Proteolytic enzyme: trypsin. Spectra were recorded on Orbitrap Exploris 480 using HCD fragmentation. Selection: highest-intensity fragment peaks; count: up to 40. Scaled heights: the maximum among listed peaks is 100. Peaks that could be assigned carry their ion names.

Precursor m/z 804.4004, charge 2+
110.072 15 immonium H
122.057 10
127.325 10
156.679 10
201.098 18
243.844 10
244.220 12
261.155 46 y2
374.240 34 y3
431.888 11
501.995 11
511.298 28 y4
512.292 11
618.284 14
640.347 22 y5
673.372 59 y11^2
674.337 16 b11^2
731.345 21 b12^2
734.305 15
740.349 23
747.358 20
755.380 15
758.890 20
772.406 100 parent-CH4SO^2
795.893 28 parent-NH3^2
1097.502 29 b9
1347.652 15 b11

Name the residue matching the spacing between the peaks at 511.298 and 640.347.
The residue matching the gap of 129.049 is glutamate (E), residue mass 129.043.

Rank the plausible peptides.
M[+15.9949]DTRPTHIEHLNK (near certain, 99%)

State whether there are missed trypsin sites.
Zero missed sites.

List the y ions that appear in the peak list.
y2, y3, y4, y5 and y11.

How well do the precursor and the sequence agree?
The calculated m/z is 804.4016, so the error is -1.4 ppm.